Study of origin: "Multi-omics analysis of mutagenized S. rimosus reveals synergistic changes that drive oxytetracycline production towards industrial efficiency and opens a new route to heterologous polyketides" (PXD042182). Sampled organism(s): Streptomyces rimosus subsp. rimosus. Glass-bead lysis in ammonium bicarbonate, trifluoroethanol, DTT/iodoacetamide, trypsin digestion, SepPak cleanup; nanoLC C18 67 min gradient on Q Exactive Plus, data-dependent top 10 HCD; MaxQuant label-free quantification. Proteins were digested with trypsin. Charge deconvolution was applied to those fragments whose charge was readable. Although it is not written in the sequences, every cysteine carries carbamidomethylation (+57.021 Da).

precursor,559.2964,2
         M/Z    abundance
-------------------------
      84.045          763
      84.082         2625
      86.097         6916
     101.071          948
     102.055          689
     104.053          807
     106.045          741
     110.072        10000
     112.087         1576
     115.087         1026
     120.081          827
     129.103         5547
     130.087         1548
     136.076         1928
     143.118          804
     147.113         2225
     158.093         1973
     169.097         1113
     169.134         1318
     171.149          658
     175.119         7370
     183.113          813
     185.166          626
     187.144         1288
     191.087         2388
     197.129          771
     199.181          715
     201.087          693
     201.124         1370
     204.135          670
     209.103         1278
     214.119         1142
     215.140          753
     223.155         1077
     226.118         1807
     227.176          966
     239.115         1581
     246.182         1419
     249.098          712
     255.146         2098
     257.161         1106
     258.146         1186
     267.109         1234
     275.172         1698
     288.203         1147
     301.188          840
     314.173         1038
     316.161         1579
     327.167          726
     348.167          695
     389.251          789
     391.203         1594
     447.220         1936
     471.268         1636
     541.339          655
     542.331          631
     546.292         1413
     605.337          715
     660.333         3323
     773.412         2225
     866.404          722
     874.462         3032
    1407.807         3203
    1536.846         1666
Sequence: GSVTLNVGDQK
Certainty: 0.99
Mods: none | Molecular formula: C46H80N14O18 | Error: +0.7 ppm | Share of listed intensity explained: 36% | Bonds covered: 7 of 10 | Protein match: Aliphatic sulfonates-binding protein (ssuA1, A0ABY3YVD3) | Protein positions: 47-57 | Taxon: Streptomyces rimosus | Measured neutral mass: 1116.578 Da
Fragment annotation: 86.10 (immonium L/I), 129.10 (y(1)-18), 660.33 (y(6)), 874.46 (y(8)), 84.08 (immonium K-17), 147.11 (y(1)), 773.41 (y(7)), 447.22 (y(4)), 226.12 (b(3)-18), 275.17 (y(2)), 130.09 (y(1)-17), 546.29 (y(5)), 258.15 (y(2)-17), 257.16 (y(2)-18), 101.07 (immonium Q), 84.05 (immonium Q-17), 327.17 (b(4)-18)